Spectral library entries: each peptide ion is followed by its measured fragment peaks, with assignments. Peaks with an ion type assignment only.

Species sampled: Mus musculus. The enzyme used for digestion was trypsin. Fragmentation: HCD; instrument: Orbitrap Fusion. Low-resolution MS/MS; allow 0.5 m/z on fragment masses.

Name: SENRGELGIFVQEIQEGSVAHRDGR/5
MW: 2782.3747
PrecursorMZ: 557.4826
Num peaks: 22
120.24 611 imm. F
175.16 150 y1+
215.11 195 y2-NH3+
232.14 315 y2+
477.79 382 y9++
486.30 204 y4-NH3+
542.27 508 y10++
606.46 999 y11++
662.92 467 y12++
727.51 513 y13++
786.52 195 b7+
791.58 239 y14++
841.07 191 y15++
843.43 293 b8+
844.39 119 b8+ 13C
928.43 127 a9+
956.49 342 b9+
957.54 268 b9+ 13C
1103.59 173 b10+
1104.50 125 b10+ 13C
1202.63 124 b11+
1203.62 47 b11+ 13C
Certainty: 0.99